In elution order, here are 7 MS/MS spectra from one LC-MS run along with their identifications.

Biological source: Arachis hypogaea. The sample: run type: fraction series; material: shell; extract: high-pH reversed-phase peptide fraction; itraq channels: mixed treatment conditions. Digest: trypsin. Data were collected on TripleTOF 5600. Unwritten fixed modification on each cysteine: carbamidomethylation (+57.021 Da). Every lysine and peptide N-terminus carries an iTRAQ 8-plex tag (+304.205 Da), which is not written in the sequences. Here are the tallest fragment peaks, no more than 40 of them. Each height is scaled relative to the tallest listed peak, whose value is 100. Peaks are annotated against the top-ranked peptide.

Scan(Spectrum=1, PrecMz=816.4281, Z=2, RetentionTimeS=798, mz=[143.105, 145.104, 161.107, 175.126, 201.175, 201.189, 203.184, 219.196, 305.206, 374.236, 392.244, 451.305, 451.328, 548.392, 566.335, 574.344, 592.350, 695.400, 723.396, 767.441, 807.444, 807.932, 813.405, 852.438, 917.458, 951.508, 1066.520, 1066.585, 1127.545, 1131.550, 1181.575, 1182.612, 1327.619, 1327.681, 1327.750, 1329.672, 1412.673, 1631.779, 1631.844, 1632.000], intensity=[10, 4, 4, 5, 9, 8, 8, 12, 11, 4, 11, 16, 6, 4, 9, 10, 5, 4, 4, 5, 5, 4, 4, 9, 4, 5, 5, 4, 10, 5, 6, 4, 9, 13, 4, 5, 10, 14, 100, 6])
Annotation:
  566.335 y_2
  1127.545 y_7
  392.244 b_1
  592.350 b_3
  723.396 b_4
  852.438 b_5
  951.508 b_6
  1066.520 b_7
  1181.575 b_8
  574.344 b_3-H2O
  695.400 a_4
  807.444 prec-H2O 2+
  807.932 prec-NH3 2+
Candidates:
1. SLSMEVDDK (prob. 0.99)
Theoretical neutral mass: 1630.8697 Da; Backbone bonds with an ion: 8 of 8; From protein: 60S ribosomal export protein NMD3 (Ahy_B03g062945, A0A444ZVS1); Residues: 518-526

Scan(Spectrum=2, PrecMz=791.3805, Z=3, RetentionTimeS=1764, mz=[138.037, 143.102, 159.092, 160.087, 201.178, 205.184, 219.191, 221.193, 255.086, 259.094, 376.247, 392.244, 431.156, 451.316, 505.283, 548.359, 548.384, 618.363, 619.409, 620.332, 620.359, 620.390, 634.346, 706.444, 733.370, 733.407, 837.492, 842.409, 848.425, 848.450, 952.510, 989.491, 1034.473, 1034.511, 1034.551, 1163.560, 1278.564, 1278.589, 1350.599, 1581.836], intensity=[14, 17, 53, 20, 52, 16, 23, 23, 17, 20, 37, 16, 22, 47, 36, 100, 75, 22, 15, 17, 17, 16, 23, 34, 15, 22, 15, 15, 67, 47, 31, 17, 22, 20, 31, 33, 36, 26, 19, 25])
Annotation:
  451.316 y_1
  619.409 y_3
  706.444 y_4
  837.492 y_5
  952.510 y_6
  376.247 b_1
  505.283 b_2
  733.407 b_4
  848.425 b_5
  1034.511 b_6
  1163.560 b_7
  1278.589 b_8
  431.156 DWE internal
  159.092 W immonium
Candidates:
1. AELDDWEDAADMSAPK (prob. 0.99)
Theoretical neutral mass: 2371.1463 Da; Backbone bonds with an ion: 12 of 15; From protein: Eukaryotic translation initiation factor 4G (Ahy_A06g029973, A0A445CUT3); Residues: 948-963

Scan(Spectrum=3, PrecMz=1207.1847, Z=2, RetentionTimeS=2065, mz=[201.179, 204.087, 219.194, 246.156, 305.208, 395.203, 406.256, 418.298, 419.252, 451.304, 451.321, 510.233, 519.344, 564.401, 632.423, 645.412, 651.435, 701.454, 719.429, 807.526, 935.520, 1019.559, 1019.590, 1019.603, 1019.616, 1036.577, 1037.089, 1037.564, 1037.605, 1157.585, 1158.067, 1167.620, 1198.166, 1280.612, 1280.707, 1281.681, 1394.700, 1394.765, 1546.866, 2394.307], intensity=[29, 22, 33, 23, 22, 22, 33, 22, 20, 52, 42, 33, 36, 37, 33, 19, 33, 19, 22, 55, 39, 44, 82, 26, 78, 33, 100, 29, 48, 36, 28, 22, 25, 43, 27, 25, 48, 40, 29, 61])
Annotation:
  451.321 y_1
  564.401 y_2
  651.435 y_3
  807.526 y_5
  1019.603 y_7
  406.256 b_1
  519.344 b_2
  632.423 b_3
  935.520 b_6
  1036.577 b_7
  1167.620 b_8
  1281.681 b_9
  1394.765 b_10
  701.454 b_4-H2O
  1198.166 prec-H2O 2+
Candidates:
1. TILSSETMNIPDGVSIK (prob. 0.99)
Theoretical neutral mass: 2412.3395 Da; Backbone bonds with an ion: 12 of 16; From protein: Large ribosomal subunit protein uL6 alpha-beta domain-containing protein (Ahy_A07g032993, A0A444YAE6); Residues: 3-19

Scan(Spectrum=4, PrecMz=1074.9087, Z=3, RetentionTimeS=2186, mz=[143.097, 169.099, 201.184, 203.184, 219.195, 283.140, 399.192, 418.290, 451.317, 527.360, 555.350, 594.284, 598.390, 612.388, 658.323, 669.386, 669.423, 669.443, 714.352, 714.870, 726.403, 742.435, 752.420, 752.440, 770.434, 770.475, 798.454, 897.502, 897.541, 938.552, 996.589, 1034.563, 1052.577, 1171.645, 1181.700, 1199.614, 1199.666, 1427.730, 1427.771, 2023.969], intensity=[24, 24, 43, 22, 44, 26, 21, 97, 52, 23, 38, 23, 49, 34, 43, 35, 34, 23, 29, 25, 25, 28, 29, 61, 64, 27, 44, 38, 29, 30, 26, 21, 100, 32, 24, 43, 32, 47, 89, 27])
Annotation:
  451.317 y_1
  598.390 y_2
  669.423 y_3
  798.454 y_4
  897.541 y_5
  996.589 y_6
  1181.700 y_8
  418.290 b_1
  555.350 b_2
  612.388 b_3
  669.386 b_4
  770.434 b_5
  938.552 b_7
  1052.577 b_8
  1199.666 b_9
  1427.771 b_11
  752.440 b_5-H2O
  1034.563 b_8-H2O
  527.360 a_2
  1171.645 a_9
  283.140 PAN internal
  658.323 PANFLD internal
Candidates:
1. LHGGTPANFLDVGGNASEGQVVEAFK (prob. 0.99)
Theoretical neutral mass: 3221.6930 Da; Backbone bonds with an ion: 16 of 25

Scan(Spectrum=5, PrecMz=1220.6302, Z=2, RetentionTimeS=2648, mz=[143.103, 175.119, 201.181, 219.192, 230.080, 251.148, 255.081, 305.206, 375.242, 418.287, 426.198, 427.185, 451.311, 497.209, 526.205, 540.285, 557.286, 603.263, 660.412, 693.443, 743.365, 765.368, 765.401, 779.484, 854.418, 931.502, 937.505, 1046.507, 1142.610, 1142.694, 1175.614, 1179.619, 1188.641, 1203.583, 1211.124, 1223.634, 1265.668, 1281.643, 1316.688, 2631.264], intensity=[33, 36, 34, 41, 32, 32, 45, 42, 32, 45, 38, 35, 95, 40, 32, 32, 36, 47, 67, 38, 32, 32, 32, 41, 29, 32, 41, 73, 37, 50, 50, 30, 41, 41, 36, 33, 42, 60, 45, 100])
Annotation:
  175.119 y_1
  375.242 y_3
  765.401 y_7
  1175.614 y_11
  854.418 b_5
  1265.668 b_9
  1188.641 prec-CH4SO 2+
Candidates:
1. M[+15.9949]LSSDIQGIPVVDAGFDSIR (prob. 0.90)
Theoretical neutral mass: 2439.2622 Da; Backbone bonds with an ion: 5 of 19

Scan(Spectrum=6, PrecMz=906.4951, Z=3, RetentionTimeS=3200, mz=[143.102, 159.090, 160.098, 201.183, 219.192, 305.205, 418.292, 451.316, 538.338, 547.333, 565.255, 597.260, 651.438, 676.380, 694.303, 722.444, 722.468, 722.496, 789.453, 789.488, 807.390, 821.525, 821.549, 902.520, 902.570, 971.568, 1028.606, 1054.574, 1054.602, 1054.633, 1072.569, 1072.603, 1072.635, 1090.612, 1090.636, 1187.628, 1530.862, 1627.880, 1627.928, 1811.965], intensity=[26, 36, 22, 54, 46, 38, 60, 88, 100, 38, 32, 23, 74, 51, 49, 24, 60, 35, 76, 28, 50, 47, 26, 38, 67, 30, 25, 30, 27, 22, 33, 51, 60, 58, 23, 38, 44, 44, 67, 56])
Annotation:
  451.316 y_1
  651.438 y_3
  722.468 y_4
  821.549 y_5
  1530.862 y_12
  1627.928 y_13
  418.292 b_1
  547.333 b_2
  676.380 b_3
  789.453 b_4
  1090.636 b_7
  971.568 b_6-H2O
  1072.635 b_7-H2O
  565.255 PPPGTD internal
Candidates:
1. LEELLSTPPPGTDEIVAISK (prob. 0.99)
Theoretical neutral mass: 2716.5360 Da; Backbone bonds with an ion: 10 of 19

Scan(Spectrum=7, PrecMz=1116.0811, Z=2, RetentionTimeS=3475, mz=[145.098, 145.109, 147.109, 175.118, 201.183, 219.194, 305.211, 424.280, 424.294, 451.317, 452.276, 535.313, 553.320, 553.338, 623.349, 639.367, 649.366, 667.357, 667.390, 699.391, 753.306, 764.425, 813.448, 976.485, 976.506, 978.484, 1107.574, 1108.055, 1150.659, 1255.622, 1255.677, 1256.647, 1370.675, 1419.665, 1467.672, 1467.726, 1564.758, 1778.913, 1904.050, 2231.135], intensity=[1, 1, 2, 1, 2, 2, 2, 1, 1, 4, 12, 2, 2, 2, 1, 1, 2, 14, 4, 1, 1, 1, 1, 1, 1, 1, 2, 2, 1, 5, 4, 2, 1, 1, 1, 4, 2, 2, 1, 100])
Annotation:
  175.118 y_1
  699.391 y_5
  1255.622 y_9
  1370.675 y_10
  1467.726 y_11
  1564.758 y_12
  452.276 b_1
  553.320 b_2
  764.425 b_4
  976.506 b_6
  1419.665 b_9
  535.313 b_2-H2O
  649.366 b_3-H2O
  424.280 a_1
  639.367 a_3
  1107.574 prec-NH3 2+
  2231.135 prec
  305.211 intact tag
Candidates:
1. FTNPPDWQEILTYFR (prob. 0.99)
Theoretical neutral mass: 2230.1366 Da; Backbone bonds with an ion: 9 of 14; From protein: ABC transporter E family member (Ahy_Scaffold1g107279, A0A444WV33); Residues: 134-148